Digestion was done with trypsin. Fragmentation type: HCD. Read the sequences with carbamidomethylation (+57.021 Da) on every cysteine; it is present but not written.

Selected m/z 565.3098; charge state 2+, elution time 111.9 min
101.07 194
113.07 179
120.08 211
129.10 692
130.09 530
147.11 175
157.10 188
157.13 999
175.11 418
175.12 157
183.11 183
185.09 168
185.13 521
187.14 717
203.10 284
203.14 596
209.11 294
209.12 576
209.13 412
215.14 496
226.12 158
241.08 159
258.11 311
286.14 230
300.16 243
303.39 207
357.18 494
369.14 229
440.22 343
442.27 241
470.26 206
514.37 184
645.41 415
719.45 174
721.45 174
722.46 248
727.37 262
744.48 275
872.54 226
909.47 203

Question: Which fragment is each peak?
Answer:
ion	m/z
a(2)	157.13
y(2)	203.14
b(2)	185.13
b(4)	357.18
b(7)	727.37
b(3)	300.16
a(5)	442.27
internal-LDG	286.14
b(5)	470.26
b(9)-H2O	909.47
imm. Q	101.07

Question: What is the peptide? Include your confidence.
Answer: ALDGIQEVTLA
Assignment confidence: 99%

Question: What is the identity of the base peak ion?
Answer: That peak, m/z 157.13, is a(2): the first 2 residues (AL), charge 1+, minus CO.

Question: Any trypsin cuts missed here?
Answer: No missed sites.

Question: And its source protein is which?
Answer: Probable cytochrome P450 12a4, mitochondrial (Cyp12a4, Q9VE00), residues 275 to 285.

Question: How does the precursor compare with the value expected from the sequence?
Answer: Calculation gives m/z 565.3086, hence an error of +2.1 ppm.